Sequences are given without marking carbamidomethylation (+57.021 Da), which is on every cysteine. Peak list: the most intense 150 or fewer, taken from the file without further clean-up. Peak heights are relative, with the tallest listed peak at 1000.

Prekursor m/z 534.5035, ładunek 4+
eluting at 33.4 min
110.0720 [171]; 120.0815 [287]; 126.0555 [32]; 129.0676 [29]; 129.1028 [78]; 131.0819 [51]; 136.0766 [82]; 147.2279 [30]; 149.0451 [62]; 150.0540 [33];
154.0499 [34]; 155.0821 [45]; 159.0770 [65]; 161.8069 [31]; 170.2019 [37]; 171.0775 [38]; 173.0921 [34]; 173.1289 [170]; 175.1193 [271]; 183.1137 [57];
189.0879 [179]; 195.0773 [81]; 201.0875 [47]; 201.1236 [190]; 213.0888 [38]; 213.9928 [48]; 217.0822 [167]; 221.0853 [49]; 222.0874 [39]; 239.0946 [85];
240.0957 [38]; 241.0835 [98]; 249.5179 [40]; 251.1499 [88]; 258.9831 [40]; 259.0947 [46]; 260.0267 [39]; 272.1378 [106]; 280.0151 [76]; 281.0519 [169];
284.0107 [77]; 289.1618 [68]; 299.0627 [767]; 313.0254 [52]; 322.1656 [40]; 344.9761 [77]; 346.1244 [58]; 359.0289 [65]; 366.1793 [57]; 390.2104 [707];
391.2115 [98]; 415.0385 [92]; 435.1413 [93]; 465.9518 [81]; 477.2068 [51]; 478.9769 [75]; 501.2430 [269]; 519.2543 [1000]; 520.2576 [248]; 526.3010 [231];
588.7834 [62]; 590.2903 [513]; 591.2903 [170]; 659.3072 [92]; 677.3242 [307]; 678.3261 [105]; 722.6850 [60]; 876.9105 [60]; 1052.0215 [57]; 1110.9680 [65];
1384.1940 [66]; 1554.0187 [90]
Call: ISEEEDLHLGTSFSAETNR
Estimated probability: 0.90
Modifications: none; Calculated monoisotopic mass: 2133.9815 Da; Error: +1.6 ppm; Protein match: Splicing factor C9orf78 (C9orf78, Q9NZ63); Protein positions: 90-108; Taxon: Homo sapiens; Precursor neutral mass: 2133.985 Da
Explained peaks: y4 (519.2543), y3 (390.2104), y5 (590.2903), y6 (677.3242), immonium F (120.0815), y1 (175.1193), y4-H2O (501.2430), y4 iso1 (520.2576), b2 (201.1236), internal TS (189.0879), immonium H (110.0720), y5 iso1 (591.2903), a2 (173.1289), internal SE (217.0822), y2-NH3 (272.1378), y6 iso1 (678.3261), internal EE-H2O (241.0835), y3 iso1 (391.2115), y6-H2O (659.3072), internal LH (251.1499), y2 (289.1618), internal GT (159.0770), internal SEE (346.1244), b2-H2O (183.1137), internal DLH (366.1793), internal GT-CO (131.0819), internal AE (201.0875), internal EE (259.0947), internal TS-H2O (171.0775), internal AE-CO (173.0921)

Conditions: Organism of origin: Homo sapiens. For digestion, trypsin was used. Dissociation method: HCD.